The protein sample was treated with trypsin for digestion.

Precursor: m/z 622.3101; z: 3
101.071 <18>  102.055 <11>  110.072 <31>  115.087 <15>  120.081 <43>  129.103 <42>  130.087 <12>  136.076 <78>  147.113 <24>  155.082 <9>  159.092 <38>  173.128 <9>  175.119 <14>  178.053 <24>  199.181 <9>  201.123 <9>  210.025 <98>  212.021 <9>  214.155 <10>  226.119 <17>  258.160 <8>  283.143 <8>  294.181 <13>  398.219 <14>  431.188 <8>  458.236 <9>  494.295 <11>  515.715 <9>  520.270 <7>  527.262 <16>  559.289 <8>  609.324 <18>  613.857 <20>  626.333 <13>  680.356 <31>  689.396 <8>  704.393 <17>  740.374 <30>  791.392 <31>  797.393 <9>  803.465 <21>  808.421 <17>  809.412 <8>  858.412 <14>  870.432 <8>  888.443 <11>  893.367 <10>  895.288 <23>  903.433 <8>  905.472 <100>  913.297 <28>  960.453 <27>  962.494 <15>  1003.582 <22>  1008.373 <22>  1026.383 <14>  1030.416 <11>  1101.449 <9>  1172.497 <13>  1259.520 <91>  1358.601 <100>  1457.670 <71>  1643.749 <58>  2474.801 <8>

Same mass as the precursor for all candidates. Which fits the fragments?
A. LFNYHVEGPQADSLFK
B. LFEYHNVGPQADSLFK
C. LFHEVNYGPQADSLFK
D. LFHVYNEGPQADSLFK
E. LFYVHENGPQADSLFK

Choice C (LFHEVNYGPQADSLFK).

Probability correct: 0.99
Assignments:
- imm Q, 101.071
- imm E, 102.055
- imm H, 110.072
- imm F, 120.081
- y1-H2O, 129.103
- y1-NH3, 130.087
- imm Y, 136.076
- y1, 147.113
- y2, 294.181
- b3, 398.219
- y4, 494.295
- b4, 527.262
- y5, 609.324
- b5, 626.333
- y6, 680.356
- b6, 740.374
- y7-NH3, 791.392
- y7, 808.421
- y8-NH3, 888.443
- b7, 903.433
- y8, 905.472
- b8, 960.453
- y9, 962.494